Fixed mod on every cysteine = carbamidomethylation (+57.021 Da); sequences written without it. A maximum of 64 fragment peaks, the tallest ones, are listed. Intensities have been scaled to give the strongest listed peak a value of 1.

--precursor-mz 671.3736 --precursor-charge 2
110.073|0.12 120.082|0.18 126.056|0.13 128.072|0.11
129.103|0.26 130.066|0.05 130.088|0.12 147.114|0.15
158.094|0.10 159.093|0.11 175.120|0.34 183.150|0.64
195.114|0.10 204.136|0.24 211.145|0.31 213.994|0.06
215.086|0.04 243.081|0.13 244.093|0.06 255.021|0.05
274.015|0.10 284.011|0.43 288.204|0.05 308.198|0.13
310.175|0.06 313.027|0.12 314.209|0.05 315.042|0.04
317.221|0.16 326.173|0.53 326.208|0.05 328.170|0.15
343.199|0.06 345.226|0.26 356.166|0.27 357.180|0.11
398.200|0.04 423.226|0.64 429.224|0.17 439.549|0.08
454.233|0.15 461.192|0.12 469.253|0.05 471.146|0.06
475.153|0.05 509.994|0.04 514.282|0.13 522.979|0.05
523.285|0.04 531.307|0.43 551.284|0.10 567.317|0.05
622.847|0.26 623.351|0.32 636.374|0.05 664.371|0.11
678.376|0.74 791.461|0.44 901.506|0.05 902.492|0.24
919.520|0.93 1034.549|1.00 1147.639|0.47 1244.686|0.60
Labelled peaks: 1034.549 y8, 919.520 y7, 678.376 y5, 183.150 int(PL-CO), 423.226 b4, 1244.686 y10, 326.173 int(PLD), 1147.639 y9, 791.461 y6, 531.307 y4, 175.120 y1, 623.351 y10(2+) M+1, 211.145 int(PL), 622.847 y10(2+), 345.226 y3, 902.492 y7-NH3, 120.082 Imm-F, 454.233 int(PLDQ), 514.282 y4-NH3, 308.198 b3, 664.371 b6, 159.093 Imm-W, 357.180 int(LDQ), 158.094 y1-NH3, 195.114 b2, 551.284 b5, 244.093 int(DQ), 288.204 y2, 636.374 a6, 567.317 int(PLDQL)
Best match: PPLDQLFWGLR - 99%
Formula: C65H96N16O15 | Monoisotopic mass: 1340.7241 Da | Precursor error: +6.4 ppm | Explained intensity: 72% | Cleavages seen: 10 of 10 | Measured neutral mass: 1340.733 Da

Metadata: Sample: Homo sapiens. Fragmentation was done with HCD.